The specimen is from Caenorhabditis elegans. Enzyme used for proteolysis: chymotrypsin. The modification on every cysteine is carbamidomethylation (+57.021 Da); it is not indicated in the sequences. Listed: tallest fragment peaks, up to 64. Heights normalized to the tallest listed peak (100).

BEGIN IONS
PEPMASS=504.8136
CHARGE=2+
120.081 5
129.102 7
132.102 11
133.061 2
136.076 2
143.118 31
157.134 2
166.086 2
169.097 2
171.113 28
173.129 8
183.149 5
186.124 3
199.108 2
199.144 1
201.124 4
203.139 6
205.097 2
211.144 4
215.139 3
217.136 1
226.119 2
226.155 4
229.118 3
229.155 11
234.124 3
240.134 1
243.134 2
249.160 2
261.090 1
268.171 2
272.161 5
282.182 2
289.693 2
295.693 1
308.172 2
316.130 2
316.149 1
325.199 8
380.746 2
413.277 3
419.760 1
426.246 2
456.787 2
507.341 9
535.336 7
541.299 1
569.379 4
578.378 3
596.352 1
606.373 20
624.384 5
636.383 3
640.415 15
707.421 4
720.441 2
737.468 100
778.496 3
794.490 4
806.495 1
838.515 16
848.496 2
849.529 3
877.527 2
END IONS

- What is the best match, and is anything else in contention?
  GITPARPIAL, 99%

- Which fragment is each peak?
  737.468 [y7+]; 143.118 [a2+]; 171.113 [b2+]; 606.373 [internal-PARPIA]; 838.515 [y8+]; 640.415 [y6+]; 132.102 [y1+]; 325.199 [internal-PAR]; 535.336 [internal-PARPI]; 203.139 [y2+]; 272.161 [b3+]; 183.149 [internal-PI-CO]; 569.379 [y5+]; 211.144 [internal-PI]; 778.496 [a8+]; 413.277 [y4+]; 215.139 [internal-IT]; 849.529 [a9+]; 426.246 [internal-TPAR]; 877.527 [b9+]; 169.097 [internal-PA]; 199.108 [internal-TP]; 720.441 [y7-NH3+]; 282.182 [internal-PIA]; 806.495 [b8+]; 596.352 [b6+]; 419.760 [y8++]

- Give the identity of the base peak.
  The signal at m/z 737.468 is annotated y7+: the last 7 residues (PARPIAL), charge 1+.